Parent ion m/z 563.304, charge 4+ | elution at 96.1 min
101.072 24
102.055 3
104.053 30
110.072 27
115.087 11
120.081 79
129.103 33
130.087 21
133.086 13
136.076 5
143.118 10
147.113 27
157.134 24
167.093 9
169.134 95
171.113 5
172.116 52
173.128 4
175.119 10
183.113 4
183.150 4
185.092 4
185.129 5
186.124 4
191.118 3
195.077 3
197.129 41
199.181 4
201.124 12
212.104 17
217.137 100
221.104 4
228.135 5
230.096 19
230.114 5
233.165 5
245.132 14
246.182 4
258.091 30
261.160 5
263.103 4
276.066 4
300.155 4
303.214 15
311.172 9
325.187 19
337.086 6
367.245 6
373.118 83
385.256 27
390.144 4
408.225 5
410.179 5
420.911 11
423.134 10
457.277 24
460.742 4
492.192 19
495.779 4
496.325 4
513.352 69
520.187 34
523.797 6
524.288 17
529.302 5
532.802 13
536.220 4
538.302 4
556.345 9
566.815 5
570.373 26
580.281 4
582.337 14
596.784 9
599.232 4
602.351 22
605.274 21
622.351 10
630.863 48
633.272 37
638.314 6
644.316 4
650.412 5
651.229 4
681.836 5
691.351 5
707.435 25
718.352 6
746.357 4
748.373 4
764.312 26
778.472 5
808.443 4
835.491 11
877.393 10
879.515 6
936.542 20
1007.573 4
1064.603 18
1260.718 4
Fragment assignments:
- y1, 147.113
- y2, 303.214
- y4, 513.352
- y5, 707.435
- y6, 835.491
- y7, 936.542
- y8, 1064.603
- y8++, 532.802
- y9++, 582.337
- y10, 1260.718
- y10++, 630.863
- y10+++, 420.911
- b2, 245.132
- b6, 764.312
- b7, 877.393
- y1-H2O, 129.103
- y1-NH3, 130.087
- y4-NH3, 496.325
- y8-H2O++, 523.797
- y8-NH3++, 524.288
- y10-NH3++, 622.351
- b5-H2O, 599.232
- a2, 217.137
- int PVQ, 325.187
- int PIR, 367.245
- int PC(+57.02)D, 373.118
- int C(+57.02)DF, 423.134
- int PC(+57.02)DF, 520.187
- int C(+57.02)DFL, 536.220
- int PC(+57.02)DFL, 633.272
- int PC(+57.02)DFLI, 746.357
- int PVQTQH(+57.02), 748.373
- Q immonium, 101.072
- M immonium, 104.053
- H immonium, 110.072
- F immonium, 120.081
Hits:
  MIPC(+57.02)DFLIPVQTQH(+57.02)PIRK 0.70
Observed mass: 2249.187 Da

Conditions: Sample species: Mus musculus. Experimental condition: fraction: SAX fraction pH 11. Protein cleavage by trypsin. Frag. method: HCD.